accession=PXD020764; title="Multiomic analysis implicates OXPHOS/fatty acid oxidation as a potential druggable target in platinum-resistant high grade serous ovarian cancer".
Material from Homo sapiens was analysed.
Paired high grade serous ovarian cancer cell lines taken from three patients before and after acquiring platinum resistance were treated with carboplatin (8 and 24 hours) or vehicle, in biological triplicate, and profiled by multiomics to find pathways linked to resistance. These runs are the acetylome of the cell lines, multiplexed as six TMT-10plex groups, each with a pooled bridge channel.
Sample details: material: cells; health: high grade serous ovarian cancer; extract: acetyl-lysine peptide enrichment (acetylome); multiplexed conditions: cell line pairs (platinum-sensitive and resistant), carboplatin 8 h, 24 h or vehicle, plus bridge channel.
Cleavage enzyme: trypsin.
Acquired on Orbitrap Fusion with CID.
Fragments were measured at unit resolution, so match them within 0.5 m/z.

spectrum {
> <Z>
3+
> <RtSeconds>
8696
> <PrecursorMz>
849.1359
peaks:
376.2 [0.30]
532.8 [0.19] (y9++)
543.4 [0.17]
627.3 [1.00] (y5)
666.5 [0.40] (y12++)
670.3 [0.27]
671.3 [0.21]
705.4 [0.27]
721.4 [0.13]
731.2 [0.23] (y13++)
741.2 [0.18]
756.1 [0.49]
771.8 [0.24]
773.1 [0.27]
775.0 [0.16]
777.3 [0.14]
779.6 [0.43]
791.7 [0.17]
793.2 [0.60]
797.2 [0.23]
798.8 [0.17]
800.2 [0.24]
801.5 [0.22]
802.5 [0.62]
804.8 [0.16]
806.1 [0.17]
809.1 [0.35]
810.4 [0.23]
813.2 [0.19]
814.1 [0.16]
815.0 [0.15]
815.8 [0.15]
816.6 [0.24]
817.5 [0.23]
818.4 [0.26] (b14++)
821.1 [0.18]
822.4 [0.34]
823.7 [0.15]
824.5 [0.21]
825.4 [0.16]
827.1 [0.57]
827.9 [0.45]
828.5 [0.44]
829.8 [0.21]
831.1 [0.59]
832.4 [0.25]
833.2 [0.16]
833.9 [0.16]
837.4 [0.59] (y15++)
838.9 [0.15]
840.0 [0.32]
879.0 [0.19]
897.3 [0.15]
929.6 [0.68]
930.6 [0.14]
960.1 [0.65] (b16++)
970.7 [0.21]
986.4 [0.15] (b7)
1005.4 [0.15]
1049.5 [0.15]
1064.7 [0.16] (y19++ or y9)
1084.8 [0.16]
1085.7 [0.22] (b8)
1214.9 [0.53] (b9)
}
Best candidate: [TMT6plex]-MGLVDQLVEPLGPGLK[Acetyl]PPEER
P(correct): 90%
Lower-ranked matches: n/a
Mods: a TMT 6/10/11-plex tag on the N-terminus and acetylation on K16
Molecular formula: C111[13C]4H190N27[15N]O34S
Error: +1.3 ppm
Explained intensity: 24%
Cleavages seen: 7 of 20
Protein: Trifunctional enzyme subunit alpha, mitochondrial (HADHA, P40939)
Species: Homo sapiens
Measured neutral mass: 2544.386 Da
Residues whose order the peaks leave open: M1-Q6, P10-G12, P13-G14, L15-K16, P17-R21